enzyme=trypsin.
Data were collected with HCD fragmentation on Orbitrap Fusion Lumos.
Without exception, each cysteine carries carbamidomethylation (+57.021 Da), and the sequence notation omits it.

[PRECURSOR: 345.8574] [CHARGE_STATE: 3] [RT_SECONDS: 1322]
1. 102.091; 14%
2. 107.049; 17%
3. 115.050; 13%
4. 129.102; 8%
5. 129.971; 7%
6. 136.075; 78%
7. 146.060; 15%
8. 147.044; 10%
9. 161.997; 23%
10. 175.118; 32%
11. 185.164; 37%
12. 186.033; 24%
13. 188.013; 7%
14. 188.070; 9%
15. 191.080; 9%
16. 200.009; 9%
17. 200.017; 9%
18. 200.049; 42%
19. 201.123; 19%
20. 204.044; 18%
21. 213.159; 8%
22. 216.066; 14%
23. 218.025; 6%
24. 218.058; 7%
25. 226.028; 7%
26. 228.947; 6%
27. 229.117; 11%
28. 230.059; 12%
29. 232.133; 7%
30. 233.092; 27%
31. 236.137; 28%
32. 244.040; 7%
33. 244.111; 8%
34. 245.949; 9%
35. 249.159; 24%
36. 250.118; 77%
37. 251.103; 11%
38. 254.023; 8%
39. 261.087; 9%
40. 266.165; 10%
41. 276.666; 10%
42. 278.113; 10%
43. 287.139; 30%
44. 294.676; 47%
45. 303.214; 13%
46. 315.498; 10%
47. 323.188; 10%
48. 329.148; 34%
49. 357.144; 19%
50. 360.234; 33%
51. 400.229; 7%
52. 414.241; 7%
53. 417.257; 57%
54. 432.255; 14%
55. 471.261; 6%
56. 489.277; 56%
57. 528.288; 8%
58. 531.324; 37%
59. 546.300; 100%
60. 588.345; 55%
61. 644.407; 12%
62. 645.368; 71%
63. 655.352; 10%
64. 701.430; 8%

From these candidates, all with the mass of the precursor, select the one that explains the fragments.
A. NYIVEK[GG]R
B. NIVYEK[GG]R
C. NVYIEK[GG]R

A, namely NYIVEK[GG]R.

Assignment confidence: almost certain
Ion assignments: 175.12 y1; 417.26 y2; 546.30 y3; 645.37 y4; 323.19 y4 2+; 278.11 b2; 400.23 y2-NH3; 528.29 y3-H2O; 261.09 b2-NH3; 250.12 a2; 136.08 imm Y